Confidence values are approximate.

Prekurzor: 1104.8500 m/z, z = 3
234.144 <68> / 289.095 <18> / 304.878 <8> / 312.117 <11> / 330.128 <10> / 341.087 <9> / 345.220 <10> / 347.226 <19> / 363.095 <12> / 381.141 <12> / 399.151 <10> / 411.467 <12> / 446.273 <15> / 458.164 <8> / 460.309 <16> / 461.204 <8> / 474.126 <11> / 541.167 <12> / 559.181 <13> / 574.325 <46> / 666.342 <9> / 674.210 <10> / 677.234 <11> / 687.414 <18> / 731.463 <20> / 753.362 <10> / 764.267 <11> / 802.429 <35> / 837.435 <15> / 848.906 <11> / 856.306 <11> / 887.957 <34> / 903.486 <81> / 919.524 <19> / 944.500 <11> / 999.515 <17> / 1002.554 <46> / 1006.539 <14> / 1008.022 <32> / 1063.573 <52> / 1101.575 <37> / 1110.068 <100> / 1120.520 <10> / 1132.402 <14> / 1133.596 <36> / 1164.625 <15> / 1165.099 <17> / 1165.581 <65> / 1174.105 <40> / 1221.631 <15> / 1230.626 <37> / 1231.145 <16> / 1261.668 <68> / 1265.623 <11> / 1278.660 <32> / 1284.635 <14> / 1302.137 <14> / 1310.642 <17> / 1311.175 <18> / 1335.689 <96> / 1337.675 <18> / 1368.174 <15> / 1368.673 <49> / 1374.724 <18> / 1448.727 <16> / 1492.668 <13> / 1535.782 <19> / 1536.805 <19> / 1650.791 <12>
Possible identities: {"EAESC[+57.0215]DC[+57.0215]LQGFQLTHSLGGGTGSGMGTLLLSK selected as M+1": "fairly confident, 90%"}
Modified residues: carbamidomethylation on C5 and carbamidomethylation on C7
Molecular formula: C137H223N39O50S3
Theoretical neutral mass: 3310.5268 Da
Bond coverage: 19 of 31
Residues the ladder does not order: E1-E3, S4-C5, G10-F11, Q12-H15, S16-L17, G24-M25, G26-L28, S31-K32
Explained peaks: 234.144 y(2) | 312.117 b(3)-H2O | 330.128 b(3) | 347.226 y(3) | 363.095 internal-SC[+57.0215]D | 399.151 b(4)-H2O | 460.309 y(4) | 559.181 b(5)-H2O | 674.210 b(6)-H2O | 731.463 y(7) | 919.524 y(9) | 999.515 y(21)-NH3++ | 1006.539 y(10) | 1008.022 y(21)++ | 1063.573 y(11) | 1101.575 y(23)-NH3++ | 1110.068 y(23)++ | 1132.402 b(10)-H2O | 1164.625 y(12) | 1165.099 y(24)-H2O++ | 1165.581 y(24)-NH3++ | 1174.105 y(24)++ | 1221.631 y(13) | 1230.626 y(25)++ | 1278.660 y(14) | 1302.137 y(26)-NH3++ | 1310.642 y(26)++ | 1335.689 y(15) | 1368.174 y(27)++ | 1368.673 y(27)++ isotope | 1535.782 y(17)

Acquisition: The material is from Homo sapiens. Fragmentation mode: HCD.